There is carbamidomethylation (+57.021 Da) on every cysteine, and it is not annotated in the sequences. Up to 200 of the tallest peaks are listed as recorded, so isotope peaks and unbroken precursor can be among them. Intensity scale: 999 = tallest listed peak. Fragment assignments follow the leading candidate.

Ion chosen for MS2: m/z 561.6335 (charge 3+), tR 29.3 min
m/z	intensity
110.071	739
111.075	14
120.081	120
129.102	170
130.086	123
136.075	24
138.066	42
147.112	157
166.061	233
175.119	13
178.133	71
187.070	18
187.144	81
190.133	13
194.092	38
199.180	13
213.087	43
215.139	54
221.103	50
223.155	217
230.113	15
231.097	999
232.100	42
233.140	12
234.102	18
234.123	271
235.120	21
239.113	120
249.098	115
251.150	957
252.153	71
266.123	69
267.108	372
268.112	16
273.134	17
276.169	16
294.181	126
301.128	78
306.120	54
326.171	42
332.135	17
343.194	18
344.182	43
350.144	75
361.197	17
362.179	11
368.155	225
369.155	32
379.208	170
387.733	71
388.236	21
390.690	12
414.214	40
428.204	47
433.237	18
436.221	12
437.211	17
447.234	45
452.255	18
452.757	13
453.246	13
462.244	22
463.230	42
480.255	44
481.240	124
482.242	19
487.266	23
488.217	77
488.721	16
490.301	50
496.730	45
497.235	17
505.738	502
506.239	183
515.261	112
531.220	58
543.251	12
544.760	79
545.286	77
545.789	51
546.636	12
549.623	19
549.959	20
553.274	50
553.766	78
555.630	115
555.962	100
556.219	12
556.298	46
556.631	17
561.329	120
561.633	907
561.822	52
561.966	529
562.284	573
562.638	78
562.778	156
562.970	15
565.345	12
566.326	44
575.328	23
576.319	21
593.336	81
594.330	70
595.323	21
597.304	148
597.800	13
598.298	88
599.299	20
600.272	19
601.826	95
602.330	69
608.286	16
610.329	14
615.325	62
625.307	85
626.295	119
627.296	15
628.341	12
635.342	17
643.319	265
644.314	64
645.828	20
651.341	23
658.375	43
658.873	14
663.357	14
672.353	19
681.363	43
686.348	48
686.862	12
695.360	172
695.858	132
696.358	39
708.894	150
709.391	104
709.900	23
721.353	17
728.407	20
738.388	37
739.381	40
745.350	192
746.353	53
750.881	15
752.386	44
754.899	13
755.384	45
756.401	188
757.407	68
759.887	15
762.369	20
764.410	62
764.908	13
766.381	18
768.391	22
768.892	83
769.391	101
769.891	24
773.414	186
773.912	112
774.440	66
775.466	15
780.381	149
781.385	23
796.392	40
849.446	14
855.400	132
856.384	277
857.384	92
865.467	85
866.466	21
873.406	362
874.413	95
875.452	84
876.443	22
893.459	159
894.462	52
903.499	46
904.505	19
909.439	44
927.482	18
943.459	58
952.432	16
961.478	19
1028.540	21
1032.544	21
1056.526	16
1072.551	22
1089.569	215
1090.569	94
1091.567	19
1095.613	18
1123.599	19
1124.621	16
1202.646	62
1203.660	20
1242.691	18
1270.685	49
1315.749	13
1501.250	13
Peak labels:
147.112: y1
294.181: y2
490.301: y4
387.733: y6++
903.499: y7
452.255: y7++
1032.544: y8
1089.569: y9
545.286: y9++
1202.646: y10
601.826: y10++
1315.749: y11
658.375: y11++
708.894: y12++
773.414: y13++
267.108: b2
368.155: b3
481.240: b4
594.330: b5
651.341: b6
326.171: b6++
780.381: b7
390.690: b7++
909.439: b8
597.304: b10++
645.828: b11++
695.360: b12++
768.892: b13++
129.102: y1-H2O
130.086: y1-NH3
276.169: y2-H2O
1072.551: y9-NH3
764.410: y13-H2O++
249.098: b2-H2O
350.144: b3-H2O
463.230: b4-H2O
576.319: b5-H2O
762.369: b7-H2O
686.348: b12-H2O++
759.887: b13-H2O++
239.113: a2
453.246: a4
566.326: a5
555.630: precursor-H2O+++
561.633: precursor+++
344.182: int. ETL
543.251: int. EEQR
110.071: imm. H
120.081: imm. F
111.075: imm. H isotope
268.112: b2 isotope
388.236: y6++ isotope
452.757: y7++ isotope
482.242: b4 isotope
545.789: y9++ isotope
555.962: precursor-H2O+++ isotope
556.298: precursor-H2O+++ 2nd isotope
556.631: precursor-H2O+++ 3rd isotope
561.966: precursor+++ isotope
597.800: b10++ isotope
602.330: y10++ isotope
658.873: y11++ isotope
695.858: b12++ isotope
696.358: b12++ 2nd isotope
709.391: y12++ isotope
764.908: y13-H2O++ isotope
769.391: b13++ isotope
769.891: b13++ 2nd isotope
773.912: y13++ isotope
781.385: b7 isotope
904.505: y7 isotope
1090.569: y9 isotope
1091.567: y9 2nd isotope
ID: HETLIGEEQRPVFK, 99%
Modified residues: none
Precursor error: -0.1 ppm
Protein: KICSTOR complex protein ITFG2 (ITFG2, Q969R8)
Observed mass: 1681.879 Da

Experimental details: Species: Homo sapiens. Precursors were fragmented using HCD.